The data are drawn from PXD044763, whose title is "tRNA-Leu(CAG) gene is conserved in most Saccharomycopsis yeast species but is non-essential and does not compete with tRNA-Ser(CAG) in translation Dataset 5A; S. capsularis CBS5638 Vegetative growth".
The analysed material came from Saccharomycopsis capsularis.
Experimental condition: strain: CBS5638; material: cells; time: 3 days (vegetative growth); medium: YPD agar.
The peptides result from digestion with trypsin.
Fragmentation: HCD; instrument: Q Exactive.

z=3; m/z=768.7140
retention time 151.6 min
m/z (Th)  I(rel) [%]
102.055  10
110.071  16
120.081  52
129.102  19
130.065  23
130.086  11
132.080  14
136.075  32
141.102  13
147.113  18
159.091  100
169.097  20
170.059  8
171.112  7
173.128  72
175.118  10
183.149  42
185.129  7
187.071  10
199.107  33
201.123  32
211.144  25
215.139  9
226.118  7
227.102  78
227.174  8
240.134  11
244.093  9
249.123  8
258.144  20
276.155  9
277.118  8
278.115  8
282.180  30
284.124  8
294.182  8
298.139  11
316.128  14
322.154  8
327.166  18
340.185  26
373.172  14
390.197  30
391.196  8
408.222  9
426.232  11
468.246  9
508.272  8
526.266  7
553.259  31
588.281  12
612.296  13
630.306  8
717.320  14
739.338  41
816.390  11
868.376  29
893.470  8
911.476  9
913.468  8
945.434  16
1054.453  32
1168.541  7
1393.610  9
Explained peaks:
147.113 → y1 +K
276.155 → y2 +E
390.197 → y3 +N
553.259 → y4 +Y
739.338 → y5 +W
868.376 → y6 +E
1054.453 → y7 +W
201.123 → b2 +SL
258.144 → b3 +G
630.306 → b7
911.476 → b10 +PIA
129.102 → y1-H2O
130.086 → y1-NH3
373.172 → y3-NH3
240.134 → b3-H2O
327.166 → b4-H2O
426.232 → b5-H2O
612.296 → b7-H2O
893.470 → b10-H2O
173.128 → a2
141.102 → int. AP-CO
169.097 → int. AP
171.112 → int. LG
183.149 → int. PI-CO
185.129 → int. IA
187.071 → int. GE
199.107 → int. EP-CO
211.144 → int. PI
227.102 → int. EP
244.093 → int. NE
278.115 → int. YN
282.180 → int. PIA
284.124 → int. GEP
298.139 → int. APE
316.128 → int. WE
340.185 → int. EPI
508.272 → int. PIAPE
526.266 → int. PEIW
102.055 → immonium E
136.075 → immonium Y
159.091 → immonium W
Best hit: SLGSVGEPIAPEIWEWYNEK
Match probability: 0.99
PTMs: none
Formula: C107H154N24O33
Calculated mass: 2303.1110 Da
Precursor error: +4.0 ppm
Matched intensity: 77%
Cleavages seen: 11 of 19
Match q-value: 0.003
From protein: Acetyl-coenzyme A synthetase (DASC09_062050, A0AAV5QWG8)
Protein positions: 394-413
Residues the ladder does not order: S1-L2, S4-E7, P8-A10, P11-I13